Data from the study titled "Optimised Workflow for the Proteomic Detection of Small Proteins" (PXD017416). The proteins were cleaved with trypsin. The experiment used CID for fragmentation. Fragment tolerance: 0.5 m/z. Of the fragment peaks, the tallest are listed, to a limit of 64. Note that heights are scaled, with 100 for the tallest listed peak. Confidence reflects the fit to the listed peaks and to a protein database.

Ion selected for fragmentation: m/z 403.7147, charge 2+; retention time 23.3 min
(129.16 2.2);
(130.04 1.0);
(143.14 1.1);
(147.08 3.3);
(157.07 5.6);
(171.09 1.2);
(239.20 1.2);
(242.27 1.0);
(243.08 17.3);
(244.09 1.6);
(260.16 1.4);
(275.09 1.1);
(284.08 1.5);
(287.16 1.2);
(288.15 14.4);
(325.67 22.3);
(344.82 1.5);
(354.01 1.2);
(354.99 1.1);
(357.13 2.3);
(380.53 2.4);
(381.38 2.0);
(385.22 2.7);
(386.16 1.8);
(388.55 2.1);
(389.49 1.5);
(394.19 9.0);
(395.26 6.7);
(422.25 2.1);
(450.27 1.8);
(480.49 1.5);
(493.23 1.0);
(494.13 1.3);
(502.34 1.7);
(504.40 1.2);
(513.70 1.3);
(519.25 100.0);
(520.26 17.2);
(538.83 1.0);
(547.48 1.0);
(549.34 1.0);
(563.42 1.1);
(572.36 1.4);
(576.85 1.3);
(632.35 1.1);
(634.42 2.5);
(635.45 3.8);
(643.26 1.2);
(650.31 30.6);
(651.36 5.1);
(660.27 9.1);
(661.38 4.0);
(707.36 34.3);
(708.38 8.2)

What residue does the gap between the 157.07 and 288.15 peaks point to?
The residue matching the gap of 131.08 is methionine (M), residue mass 131.04.

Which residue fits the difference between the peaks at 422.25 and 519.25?
For a gap of 97.00, the match is proline (P), with residue mass 97.05.

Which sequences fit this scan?
VGMPFQK 99%

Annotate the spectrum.
147.08 y1, 157.07 b2, 288.15 b3, 325.67 y5(2+), 357.13 a4, 385.22 b4, 422.25 y3, 519.25 y4, 520.26 y4 isotope, 650.31 y5, 651.36 y5 isotope, 660.27 b6, 661.38 b6 isotope, 707.36 y6, 708.38 y6 isotope

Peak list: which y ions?
y1, y3, y4, y5 and y6.

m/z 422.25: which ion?
Ion y3 is the peak at m/z 422.25: the last 3 residues (FQK), charge 1+.